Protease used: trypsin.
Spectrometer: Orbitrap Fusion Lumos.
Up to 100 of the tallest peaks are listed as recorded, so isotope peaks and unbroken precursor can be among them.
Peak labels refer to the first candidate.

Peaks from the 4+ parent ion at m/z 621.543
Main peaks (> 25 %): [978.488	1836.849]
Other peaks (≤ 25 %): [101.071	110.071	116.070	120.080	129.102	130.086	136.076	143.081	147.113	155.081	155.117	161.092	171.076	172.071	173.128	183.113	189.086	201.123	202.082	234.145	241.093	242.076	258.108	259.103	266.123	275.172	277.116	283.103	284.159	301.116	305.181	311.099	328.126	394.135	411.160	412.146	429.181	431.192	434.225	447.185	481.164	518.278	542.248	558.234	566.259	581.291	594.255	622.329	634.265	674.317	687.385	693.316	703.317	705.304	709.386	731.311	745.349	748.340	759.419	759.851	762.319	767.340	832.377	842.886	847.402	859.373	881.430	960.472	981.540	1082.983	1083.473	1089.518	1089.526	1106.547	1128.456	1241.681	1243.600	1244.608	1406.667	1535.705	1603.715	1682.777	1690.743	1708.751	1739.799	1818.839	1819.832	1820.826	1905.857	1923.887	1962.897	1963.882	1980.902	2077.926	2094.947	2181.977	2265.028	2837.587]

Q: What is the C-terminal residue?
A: Lysine, K.

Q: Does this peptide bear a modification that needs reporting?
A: No.

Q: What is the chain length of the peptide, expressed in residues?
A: 23 residues in total.

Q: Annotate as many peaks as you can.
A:
mz,ion
101.071,immonium Q
110.071,immonium H
120.080,immonium F
129.102,y1-18
130.086,y1-17
136.076,immonium Y
147.113,y1
155.081,internal-PG
161.092,internal-ST-28
171.076,internal-ST-18
172.071,internal-NG
173.128,a2
183.113,b2-18
189.086,internal-ST
201.123,b2
202.082,internal-SN
234.145,y2
241.093,internal-SNG-18
259.103,internal-SNG
266.123,internal-HQ
277.116,internal-FE
284.159,b3-18
305.181,y3
431.192,internal-PGFE
434.225,y4
581.291,y5
594.255,internal-PGFEY
674.317,internal-PGDKFE
709.386,y6
731.311,internal-PGFEYH
759.851,y13-17^2+
881.430,y8
960.472,y9-18
978.488,y9
1082.983,y20-17^2+
1089.518,y10-17
1106.547,y10
1243.600,y11
1244.608,y11 M+1
1406.667,y12
1535.705,y13
1682.777,y14
1739.799,y15
1818.839,y16-18
1819.832,y16-18 M+1
1820.826,y16-18 M+2
1836.849,y16
1905.857,y17-18
1923.887,y17
1962.897,y18-18
1963.882,y18-17
1980.902,y18
2077.926,y19-17
2094.947,y19
2181.977,y20
2265.028,y21-18

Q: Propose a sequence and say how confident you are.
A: ISTSNGSPGFEYHQPGDKFEASK (firm)

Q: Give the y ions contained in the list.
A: y1, y2, y3, y4, y5, y6, y8, y9, y10, y11, y12, y13, y14, y15, y16, y17, y18, y19 and y20.